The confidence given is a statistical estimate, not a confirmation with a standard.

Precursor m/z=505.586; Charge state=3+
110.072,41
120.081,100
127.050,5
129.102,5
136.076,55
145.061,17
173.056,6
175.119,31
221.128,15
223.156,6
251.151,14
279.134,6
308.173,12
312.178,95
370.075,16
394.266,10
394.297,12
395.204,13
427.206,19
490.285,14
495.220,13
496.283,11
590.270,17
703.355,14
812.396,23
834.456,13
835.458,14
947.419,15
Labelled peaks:
- y1 +R, 175.119
- y2 +H, 312.178
- y3 +D, 427.206
- y4 +Y, 590.270
- y5 +L, 703.355
- y7 +ED, 947.419
- b7, 812.396
- int(LH-CO), 223.156
- int(LH), 251.151
- int(GLH), 308.173
- int(HLED), 495.220
- Imm-H, 110.072
- Imm-F, 120.081
- Imm-Y, 136.076
Interpretation: FGLHLEDLYDHR 99%
PTMs: none | Theoretical neutral mass: 1513.7314 Da | Share of listed intensity explained: 74% | Measured neutral mass: 1513.736 Da

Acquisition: Origin (species): Rattus norvegicus. Conditions of this sample: method: nanoLC-MS/MS, data-dependent acquisition, label-free. Proteins were cut into peptides with trypsin.